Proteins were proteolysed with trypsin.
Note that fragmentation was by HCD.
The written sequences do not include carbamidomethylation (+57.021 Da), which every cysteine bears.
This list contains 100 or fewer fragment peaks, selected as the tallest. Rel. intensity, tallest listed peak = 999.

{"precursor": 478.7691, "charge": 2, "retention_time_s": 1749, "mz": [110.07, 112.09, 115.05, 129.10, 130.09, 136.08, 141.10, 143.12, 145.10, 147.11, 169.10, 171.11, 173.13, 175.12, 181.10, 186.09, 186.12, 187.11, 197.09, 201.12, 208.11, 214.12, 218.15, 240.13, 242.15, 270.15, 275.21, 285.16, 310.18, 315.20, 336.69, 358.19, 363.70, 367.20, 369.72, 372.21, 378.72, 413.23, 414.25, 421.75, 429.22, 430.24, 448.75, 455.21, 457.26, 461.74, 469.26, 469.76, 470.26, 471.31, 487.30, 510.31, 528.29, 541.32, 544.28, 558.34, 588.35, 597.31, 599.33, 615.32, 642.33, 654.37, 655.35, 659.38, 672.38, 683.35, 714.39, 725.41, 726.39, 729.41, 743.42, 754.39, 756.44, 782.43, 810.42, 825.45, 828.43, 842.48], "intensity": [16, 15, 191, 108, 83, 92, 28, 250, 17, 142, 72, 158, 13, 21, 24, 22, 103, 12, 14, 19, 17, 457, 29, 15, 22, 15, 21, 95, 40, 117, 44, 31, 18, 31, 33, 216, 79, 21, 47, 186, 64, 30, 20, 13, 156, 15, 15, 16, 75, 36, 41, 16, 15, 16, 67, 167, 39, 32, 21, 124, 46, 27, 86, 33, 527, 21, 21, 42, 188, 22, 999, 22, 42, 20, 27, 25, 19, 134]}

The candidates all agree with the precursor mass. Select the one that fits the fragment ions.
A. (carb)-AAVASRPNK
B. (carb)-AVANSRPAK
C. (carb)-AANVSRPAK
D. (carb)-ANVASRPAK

Option: B; peptide: (carb)-AVANSRPAK.

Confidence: confident, 99%
Fragment annotation: 112.09: immonium R-NH3; 115.05: b1; 129.10: y1-H2O; 130.09: y1-NH3; 141.10: internal-PA-CO; 143.12: internal-VA-CO; 147.11: y1; 169.10: internal-PA; 171.11: internal-VA; 186.09: internal-AN; 186.12: a2; 201.12: y2-NH3; 214.12: b2; 218.15: y2; 285.16: b3; 315.20: y3; 336.69: y6(2+); 358.19: internal-NSR; 363.70: y7-NH3(2+); 372.21: y7(2+); 413.23: y8-NH3(2+); 421.75: y8(2+); 429.22: internal-ANSR; 469.76: parent-H2O(2+); 470.26: parent-NH3(2+); 471.31: y4; 558.34: y5; 642.33: b6; 654.37: y6-H2O; 655.35: y6-NH3; 672.38: y6; 725.41: y7-H2O; 726.39: y7-NH3; 743.42: y7; 782.43: a8; 810.42: b8; 825.45: y8-NH3; 842.48: y8